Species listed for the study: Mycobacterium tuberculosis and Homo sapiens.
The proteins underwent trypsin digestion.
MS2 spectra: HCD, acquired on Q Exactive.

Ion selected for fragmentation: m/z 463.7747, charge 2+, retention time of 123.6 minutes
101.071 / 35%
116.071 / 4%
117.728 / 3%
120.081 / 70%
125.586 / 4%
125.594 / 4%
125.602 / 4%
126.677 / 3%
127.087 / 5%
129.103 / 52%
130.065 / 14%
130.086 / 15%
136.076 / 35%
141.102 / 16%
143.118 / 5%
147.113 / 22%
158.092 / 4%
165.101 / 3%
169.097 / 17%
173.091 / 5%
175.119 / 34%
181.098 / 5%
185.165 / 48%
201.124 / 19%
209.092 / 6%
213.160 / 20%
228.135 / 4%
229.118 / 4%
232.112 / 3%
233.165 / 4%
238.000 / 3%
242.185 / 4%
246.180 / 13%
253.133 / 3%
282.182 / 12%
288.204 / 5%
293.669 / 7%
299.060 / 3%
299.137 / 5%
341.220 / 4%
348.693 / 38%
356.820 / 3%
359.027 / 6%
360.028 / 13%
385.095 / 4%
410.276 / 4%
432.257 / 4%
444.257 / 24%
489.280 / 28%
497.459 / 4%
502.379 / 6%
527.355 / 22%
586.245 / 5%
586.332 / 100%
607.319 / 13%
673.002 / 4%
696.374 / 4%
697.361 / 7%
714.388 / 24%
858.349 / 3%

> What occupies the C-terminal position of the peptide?
Arginine, i.e. R.

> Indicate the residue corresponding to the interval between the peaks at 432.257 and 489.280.
The difference is 57.023, which corresponds to glycine (G), residue mass 57.021.

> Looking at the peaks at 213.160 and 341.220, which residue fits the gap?
The gap equals 128.060 and corresponds to glutamine (Q), which has a residue mass of 128.059.

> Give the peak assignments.
y1 +R = 175.119, y2 +L = 288.204, y4 +GS = 432.257, y5 +G = 489.280, y6 +P = 586.332, y6++ = 293.669, y7 +Q = 714.388, b2 +LV = 213.160, b3 +Q = 341.220, y1-NH3 = 158.092, y7-H2O = 696.374, y7-NH3 = 697.361, y7-H2O++ = 348.693, a2 = 185.165, int(PGGS) = 299.137, immonium Q = 101.071

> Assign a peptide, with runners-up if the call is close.
LVQPGGSLR
ID confidence: 99%
Alternative assignments: none found